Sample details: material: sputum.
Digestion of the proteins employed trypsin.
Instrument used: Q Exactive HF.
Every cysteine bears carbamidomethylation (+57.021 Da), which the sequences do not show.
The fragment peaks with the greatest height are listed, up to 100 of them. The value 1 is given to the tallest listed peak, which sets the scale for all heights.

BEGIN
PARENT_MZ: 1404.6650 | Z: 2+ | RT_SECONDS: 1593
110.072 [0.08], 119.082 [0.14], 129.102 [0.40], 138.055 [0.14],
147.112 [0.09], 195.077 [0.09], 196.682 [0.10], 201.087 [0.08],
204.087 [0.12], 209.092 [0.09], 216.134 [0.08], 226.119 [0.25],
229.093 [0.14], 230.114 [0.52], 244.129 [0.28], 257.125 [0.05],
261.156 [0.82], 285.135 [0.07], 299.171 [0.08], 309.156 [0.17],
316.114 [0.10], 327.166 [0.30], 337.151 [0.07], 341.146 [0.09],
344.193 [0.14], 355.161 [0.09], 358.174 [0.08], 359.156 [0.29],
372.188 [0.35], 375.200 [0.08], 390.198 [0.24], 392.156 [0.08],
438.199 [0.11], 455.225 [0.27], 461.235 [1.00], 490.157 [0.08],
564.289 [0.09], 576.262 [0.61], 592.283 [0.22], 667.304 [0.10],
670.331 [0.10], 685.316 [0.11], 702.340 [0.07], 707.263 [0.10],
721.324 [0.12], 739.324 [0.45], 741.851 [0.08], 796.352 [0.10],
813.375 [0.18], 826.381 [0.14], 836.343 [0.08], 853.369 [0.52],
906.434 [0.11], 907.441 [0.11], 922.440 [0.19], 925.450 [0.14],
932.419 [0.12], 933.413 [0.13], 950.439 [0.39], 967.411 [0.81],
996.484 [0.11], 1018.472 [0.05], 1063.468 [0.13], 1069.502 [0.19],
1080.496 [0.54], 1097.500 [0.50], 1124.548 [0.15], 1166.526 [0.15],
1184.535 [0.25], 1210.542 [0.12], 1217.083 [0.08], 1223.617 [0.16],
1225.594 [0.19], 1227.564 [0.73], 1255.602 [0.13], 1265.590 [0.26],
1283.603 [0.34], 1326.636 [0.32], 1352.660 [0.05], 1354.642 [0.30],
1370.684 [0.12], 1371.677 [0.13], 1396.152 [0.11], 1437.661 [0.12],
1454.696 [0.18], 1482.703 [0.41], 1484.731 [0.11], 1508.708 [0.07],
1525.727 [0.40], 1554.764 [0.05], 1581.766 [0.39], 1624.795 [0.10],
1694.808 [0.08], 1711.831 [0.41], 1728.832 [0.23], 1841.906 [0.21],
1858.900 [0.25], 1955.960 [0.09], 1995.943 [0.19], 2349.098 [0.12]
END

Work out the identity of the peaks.
461.235 [y4] | 261.156 [y2] | 967.411 [y8] | 1227.564 [y10] | 576.262 [y5] | 1080.496 [y9] | 853.369 [y7] | 230.114 [b2] | 1097.500 [b9] | 739.324 [y6] | 1711.831 [y15] | 1482.703 [b13] | 1525.727 [y13] | 129.102 [y1-H2O] | 950.439 [b8] | 1581.766 [b14] | 372.188 [y3-H2O] | 1283.603 [b11] | 1326.636 [y11] | 327.166 [PTQ internal] | 1354.642 [b12] | 359.156 [b3] | 244.129 [y2-NH3] | 455.225 [PTQQ internal] | 1265.590 [b11-H2O] | 1858.900 [y16] | 1184.535 [b10] | 390.198 [y3] | 1728.832 [b15] | 592.283 [PTQQH internal] | 1841.906 [b16] | 1069.502 [a9] | 1995.943 [y17] | 1225.594 [y21²⁺] | 922.440 [a8] | 813.375 [b7] | 1454.696 [y12] | 309.156 [PTQ-H2O internal] | 1166.526 [b10-H2O] | 229.093 [NN internal] | 1255.602 [a11] | 1063.468 [y9-NH3] | 933.413 [b8-NH3] | 932.419 [b8-H2O] | 1210.542 [y10-NH3] | 1437.661 [y12-NH3] | 1396.152 [parent-NH3²⁺] | 438.199 [b4-H2O] | 685.316 [b6] | 796.352 [b7-NH3] | 1624.795 [y14] | 667.304 [b6-H2O] | 316.114 [DAE internal] | 147.112 [y1] | 341.146 [b3-H2O] | 1955.960 [b17] | 355.161 [QEP internal] | 1694.808 [y15-NH3] | 836.343 [y7-NH3] | 110.072 [immonium H] | 1217.083 [y21-NH3²⁺] | 392.156 [NNY internal] | 358.174 [TQQ internal] | 741.851 [b13²⁺] | 201.087 [AE internal] | 299.171 [VAQ internal] | 375.200 [QVF internal] | 1508.708 [y13-NH3] | 285.135 [HF internal] | 337.151 [QEP-H2O internal] | 257.125 [QQ internal]

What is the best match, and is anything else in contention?
TQEPTQQHFSVAQVFLNNYDAENK
Probability: 0.99

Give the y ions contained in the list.
y1, y2, y3, y4, y5, y6, y7, y8, y9, y10, y11, y12, y13, y14, y15, y16, y17 and y21.

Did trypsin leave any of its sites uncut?
Count: 0.